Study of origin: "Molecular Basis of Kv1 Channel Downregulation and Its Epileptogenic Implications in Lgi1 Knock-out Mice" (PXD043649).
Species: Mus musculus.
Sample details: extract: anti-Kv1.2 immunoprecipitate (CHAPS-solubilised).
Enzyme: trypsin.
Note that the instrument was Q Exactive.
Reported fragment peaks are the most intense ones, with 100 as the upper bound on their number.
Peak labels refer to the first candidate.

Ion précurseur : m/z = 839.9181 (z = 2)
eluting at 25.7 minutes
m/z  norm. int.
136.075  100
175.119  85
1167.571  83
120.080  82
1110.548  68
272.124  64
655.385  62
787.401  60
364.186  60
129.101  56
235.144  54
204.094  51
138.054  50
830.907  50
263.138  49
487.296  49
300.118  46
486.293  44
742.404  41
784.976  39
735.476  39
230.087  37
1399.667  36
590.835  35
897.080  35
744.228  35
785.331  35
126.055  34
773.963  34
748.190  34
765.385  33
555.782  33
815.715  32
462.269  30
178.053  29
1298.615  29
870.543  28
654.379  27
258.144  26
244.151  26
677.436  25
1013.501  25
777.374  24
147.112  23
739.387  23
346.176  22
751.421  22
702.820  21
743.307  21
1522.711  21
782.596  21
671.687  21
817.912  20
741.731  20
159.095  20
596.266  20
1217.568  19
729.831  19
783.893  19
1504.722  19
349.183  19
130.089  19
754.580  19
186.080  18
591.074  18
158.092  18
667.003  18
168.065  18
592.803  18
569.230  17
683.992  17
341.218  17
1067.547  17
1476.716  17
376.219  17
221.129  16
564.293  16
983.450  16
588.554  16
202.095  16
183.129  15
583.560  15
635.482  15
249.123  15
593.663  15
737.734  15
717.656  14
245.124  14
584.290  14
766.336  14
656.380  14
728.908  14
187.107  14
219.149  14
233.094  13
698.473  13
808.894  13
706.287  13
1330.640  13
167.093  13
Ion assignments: 136.075 (Y immonium); 175.119 (y1); 1167.571 (y10-17); 1110.548 (y9-17); 364.186 (b3); 235.144 (a2); 830.907 (precursor-18^2); 263.138 (b2); 1399.667 (b12-18); 555.782 (y9-17^2); 462.269 (y4); 1298.615 (y11-17); 1013.501 (y8-17); 777.374 (y6); 346.176 (b3-18); 1217.568 (b10); 1504.722 (b13); 349.183 (y3); 158.092 (y1-17); 592.803 (y10^2); 1476.716 (a13); 564.293 (y9^2); 245.124 (b2-18); 584.290 (y10-17^2); 1330.640 (b11)
Peptide call: VYTMGPPRE[Carbamidomethyl]ELSSR
Confidence in the match: 0.65
Other contenders: VYTMGPPREE[Carbamidomethyl]LSSR (0.10)
The doubt is over which residue is modified.